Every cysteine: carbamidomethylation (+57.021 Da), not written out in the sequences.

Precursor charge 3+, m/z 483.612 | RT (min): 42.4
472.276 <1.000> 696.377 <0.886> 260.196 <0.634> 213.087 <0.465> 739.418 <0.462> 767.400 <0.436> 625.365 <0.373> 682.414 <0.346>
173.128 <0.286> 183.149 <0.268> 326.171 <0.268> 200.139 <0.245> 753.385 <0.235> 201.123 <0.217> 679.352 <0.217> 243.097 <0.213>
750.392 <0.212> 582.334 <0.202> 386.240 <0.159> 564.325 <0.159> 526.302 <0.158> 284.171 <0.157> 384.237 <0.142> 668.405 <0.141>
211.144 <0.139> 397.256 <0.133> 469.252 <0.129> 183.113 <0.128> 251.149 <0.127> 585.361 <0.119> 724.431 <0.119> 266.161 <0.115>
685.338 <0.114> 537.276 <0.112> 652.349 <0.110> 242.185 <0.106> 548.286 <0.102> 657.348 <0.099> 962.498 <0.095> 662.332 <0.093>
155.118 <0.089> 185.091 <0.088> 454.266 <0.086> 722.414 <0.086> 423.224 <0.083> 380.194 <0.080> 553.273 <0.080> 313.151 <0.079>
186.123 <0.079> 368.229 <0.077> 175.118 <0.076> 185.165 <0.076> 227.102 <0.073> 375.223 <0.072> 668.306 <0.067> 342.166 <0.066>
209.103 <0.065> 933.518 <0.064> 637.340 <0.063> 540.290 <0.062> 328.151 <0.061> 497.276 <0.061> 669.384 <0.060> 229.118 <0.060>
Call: NIRPTNAPLPDLK
ID confidence: 99%
Bond coverage: 8 of 12
Precursor neutral mass: 1447.814 Da
Fragment annotation:
m/z 200.139: a(2)
m/z 242.185: y(2)-H2O
m/z 260.196: y(2)
m/z 313.151: internal PTN
m/z 326.171: internal LPD
m/z 375.223: y(3)
m/z 384.237: b(3)
m/z 423.224: internal PLPD
m/z 454.266: y(4)-H2O
m/z 469.252: internal RPTN
m/z 472.276: y(4)
m/z 564.325: b(5)-H2O
m/z 582.334: b(5)
m/z 585.361: y(5)
m/z 679.352: b(6)-NH3
m/z 682.414: y(6)
m/z 696.377: b(6)
m/z 750.392: b(7)-NH3

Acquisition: The sample: organism: Carassius carassius. Digestion: trypsin. Measured on Q Exactive.